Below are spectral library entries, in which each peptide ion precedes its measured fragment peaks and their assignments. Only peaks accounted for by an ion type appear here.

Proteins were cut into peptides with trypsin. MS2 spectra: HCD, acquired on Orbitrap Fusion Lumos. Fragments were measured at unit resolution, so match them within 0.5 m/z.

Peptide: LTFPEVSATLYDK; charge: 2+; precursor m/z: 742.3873
- 187.18 | 11 = a2,
- 197.14 | 19 = b2-18,
- 215.15 | 16 = b2,
- 245.16 | 5 = y2-17,
- 262.15 | 8 = y2,
- 344.23 | 15 = b3-18,
- 425.25 | 11 = y3,
- 538.34 | 8 = y4,
- 552.96 | 8 = y10-18^2,
- 561.97 | 87 = y10^2,
- 635.61 | 29 = y11^2,
- 639.38 | 12 = y5,
- 710.41 | 11 = y6,
- 711.41 | 4 = y6 13C,
- 797.47 | 41 = y7,
- 798.43 | 14 = y7 13C,
- 896.53 | 42 = y8,
- 897.51 | 15 = y8 13C,
- 1007.53 | 4 = y9-18,
- 1025.57 | 32 = y9,
- 1026.54 | 14 = y9 13C,
- 1104.63 | 5 = y10-18,
- 1122.63 | 100 = y10,
- 1123.57 | 54 = y10 13C,
- 1269.69 | 14 = y11,
- 1270.67 | 9 = y11 13C
Match confidence: secure, 99%

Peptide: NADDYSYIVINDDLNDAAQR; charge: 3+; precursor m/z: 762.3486
- 158.08 | 19 = a2 or y1-17,
- 175.07 | 20 = y1,
- 445.23 | 62 = y4,
- 446.24 | 18 = y4 13C,
- 557.28 | 16 = y10-18^2,
- 560.26 | 34 = y5,
- 648.24 | 22 = b6-18,
- 649.27 | 28 = b6-17,
- 656.37 | 17 = y6-18,
- 674.44 | 70 = y6,
- 675.45 | 29 = y6 13C,
- 720.36 | 18 = y13-17^2 or y13-18^2,
- 787.45 | 48 = y7,
- 788.37 | 15 = y7 13C,
- 811.31 | 16 = b7-18,
- 812.29 | 23 = b7-17,
- 829.41 | 38 = b7,
- 902.42 | 40 = y8,
- 903.50 | 21 = y8 13C,
- 942.44 | 26 = b8,
- 1017.48 | 49 = y9,
- 1018.54 | 33 = y9 13C,
- 1114.48 | 23 = y10-17,
- 1131.58 | 100 = y10,
- 1132.53 | 57 = y10 13C,
- 1227.59 | 17 = y11-17,
- 1244.64 | 43 = y11,
- 1245.62 | 41 = y11 13C,
- 1343.75 | 19 = y12
Match confidence: secure, 99%

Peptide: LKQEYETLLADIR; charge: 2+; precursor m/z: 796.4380
- 175.06 | 10 = y1,
- 242.18 | 30 = b2,
- 288.24 | 100 = y2,
- 370.26 | 21 = b3,
- 386.19 | 6 = y3-17,
- 396.25 | 6 = b6^2,
- 403.22 | 9 = y3,
- 474.26 | 15 = y4,
- 499.30 | 7 = b4,
- 587.46 | 28 = y5,
- 588.48 | 9 = y5 13C,
- 662.33 | 6 = b5,
- 667.08 | 22 = y11-18^2,
- 700.42 | 11 = y6,
- 740.08 | 32 = y12^2,
- 791.37 | 7 = b6,
- 801.52 | 30 = y7,
- 802.45 | 17 = y7 13C,
- 930.57 | 43 = y8,
- 931.54 | 14 = y8 13C,
- 1005.62 | 11 = b8,
- 1093.60 | 52 = y9,
- 1094.61 | 23 = y9 13C,
- 1118.65 | 6 = b9,
- 1204.60 | 6 = y10-18,
- 1222.75 | 56 = y10,
- 1223.68 | 37 = y10 13C,
- 1332.65 | 11 = y11-18,
- 1333.70 | 27 = y11-17,
- 1334.72 | 9 = y11-17 13C,
- 1350.78 | 79 = y11,
- 1351.75 | 49 = y11 13C
Match confidence: secure, 99%

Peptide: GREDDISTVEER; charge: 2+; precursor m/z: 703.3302
- 175.14 | 45 = y1,
- 197.18 | 19 = b2-17,
- 287.18 | 8 = y2-17,
- 304.25 | 79 = y2,
- 433.28 | 9 = y3,
- 458.29 | 41 = b4,
- 573.35 | 95 = b5,
- 574.34 | 21 = b5 13C,
- 633.43 | 12 = y5,
- 686.42 | 35 = b6,
- 694.63 | 62 = p-18^2,
- 720.45 | 46 = y6,
- 721.43 | 13 = y6 13C,
- 773.47 | 8 = b7,
- 833.52 | 100 = y7,
- 834.47 | 32 = y7 13C,
- 856.44 | 10 = b8-18,
- 874.46 | 20 = b8,
- 945.54 | 11 = a9,
- 948.51 | 47 = y8,
- 949.50 | 22 = y8 13C,
- 973.51 | 21 = b9,
- 974.51 | 10 = b9 13C,
- 1063.55 | 23 = y9,
- 1064.58 | 11 = y9 13C,
- 1074.55 | 18 = a10,
- 1102.57 | 79 = b10,
- 1103.54 | 43 = b10 13C,
- 1192.60 | 34 = y10,
- 1193.59 | 17 = y10 13C,
- 1203.62 | 15 = a11,
- 1231.61 | 36 = b11,
- 1232.55 | 21 = b11 13C
Match confidence: secure, 99%